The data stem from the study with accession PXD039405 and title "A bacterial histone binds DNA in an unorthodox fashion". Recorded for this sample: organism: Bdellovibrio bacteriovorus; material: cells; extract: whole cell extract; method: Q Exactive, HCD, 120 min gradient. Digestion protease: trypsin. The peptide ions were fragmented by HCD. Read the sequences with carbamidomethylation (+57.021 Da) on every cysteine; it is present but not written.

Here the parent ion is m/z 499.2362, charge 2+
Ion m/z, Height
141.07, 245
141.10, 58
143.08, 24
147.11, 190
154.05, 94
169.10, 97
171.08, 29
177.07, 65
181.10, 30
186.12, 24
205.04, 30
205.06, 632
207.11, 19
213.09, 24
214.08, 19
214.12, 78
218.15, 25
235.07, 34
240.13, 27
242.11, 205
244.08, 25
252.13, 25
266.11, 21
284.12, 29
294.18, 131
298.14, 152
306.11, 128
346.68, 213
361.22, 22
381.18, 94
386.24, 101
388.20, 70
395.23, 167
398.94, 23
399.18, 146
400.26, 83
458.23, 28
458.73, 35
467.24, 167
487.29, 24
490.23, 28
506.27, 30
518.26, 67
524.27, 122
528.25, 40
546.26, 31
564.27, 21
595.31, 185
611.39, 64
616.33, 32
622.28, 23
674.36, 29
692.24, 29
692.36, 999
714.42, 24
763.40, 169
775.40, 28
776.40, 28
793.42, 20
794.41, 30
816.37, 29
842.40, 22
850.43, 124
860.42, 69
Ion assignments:
147.11	y1
294.18	y2
395.23	y3
524.27	y4
595.31	y5
692.36	y6
346.68	y6²⁺
850.43	y8
205.06	b2
306.11	b3
674.36	y6-H2O
775.40	y7-H2O
388.20	y7-H2O²⁺
141.07	b2-CH4SO
242.11	b3-CH4SO
177.07	a2
467.24	prec-CH4SO²⁺
490.23	prec-H2O²⁺
141.10	int PA-CO
169.10	int PA
298.14	int PAE
399.18	int TPAE
546.26	int PAETF
776.40	y7-H2O iso1
Leading candidate: M(ox)GTPAETFK, 0.99
Elemental formula: C43H68N10O15S; Monoisotopic mass: 996.4586 Da; Precursor error: -0.8 ppm; Matched intensity: 72%; Cleavages seen: 8 of 8; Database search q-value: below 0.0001; From protein: Peptide ABC transporter substrate-binding protein (B9G79_16565, A0A1Z3NDN3); Position in protein: 467-475; Species: Bdellovibrio bacteriovorus; Neutral mass: 996.458 Da; Order not shown by the fragments: none